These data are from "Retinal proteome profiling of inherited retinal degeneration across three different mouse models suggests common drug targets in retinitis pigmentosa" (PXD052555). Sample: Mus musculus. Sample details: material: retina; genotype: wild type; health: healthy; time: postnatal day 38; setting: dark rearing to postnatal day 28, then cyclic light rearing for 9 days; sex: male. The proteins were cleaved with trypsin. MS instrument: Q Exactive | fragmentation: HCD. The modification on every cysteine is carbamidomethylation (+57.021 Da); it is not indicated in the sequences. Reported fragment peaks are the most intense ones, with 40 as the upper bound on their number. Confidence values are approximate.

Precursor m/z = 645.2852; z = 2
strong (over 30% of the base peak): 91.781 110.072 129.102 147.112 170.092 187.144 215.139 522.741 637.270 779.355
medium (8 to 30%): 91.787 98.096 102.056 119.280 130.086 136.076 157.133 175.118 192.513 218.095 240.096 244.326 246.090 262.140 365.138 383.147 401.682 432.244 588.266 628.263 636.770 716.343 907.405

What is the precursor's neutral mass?
1288.556 Da, the result of (m/z minus 1.00728) times 2.

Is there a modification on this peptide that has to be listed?
No reportable modification.

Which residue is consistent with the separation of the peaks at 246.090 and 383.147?
Delta = 137.057; match: histidine (H) (residue mass 137.059).

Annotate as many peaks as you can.
110.072 = immonium H, 129.102 = y1-H2O, 130.086 = y1-NH3, 147.112 = y1, 218.095 = a2, 246.090 = b2, 262.140 = y2, 365.138 = b3-H2O, 383.147 = b3, 432.244 = y4, 522.741 = y9²⁺, 588.266 = y10²⁺, 636.770 = precursor-NH3²⁺, 637.270 = precursor-NH3²⁺ iso1, 779.355 = y7, 907.405 = y8

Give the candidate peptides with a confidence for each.
NMHQMTDGLDK
Confidence in the match: 99%
Other contenders: nothing close

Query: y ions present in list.
y1, y2, y4, y7, y8, y9 and y10.

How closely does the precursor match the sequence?
The error is +1.4 ppm relative to the theoretical m/z of 645.2843.

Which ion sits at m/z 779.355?
Peak m/z 779.355 -> y7: the last 7 residues (MTDGLDK), charge 1+.

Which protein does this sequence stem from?
Sodium- and chloride-dependent GABA transporter 1 (Slc6a1, P31648), residues 196 to 206; number of other genes with the same peptide: 1.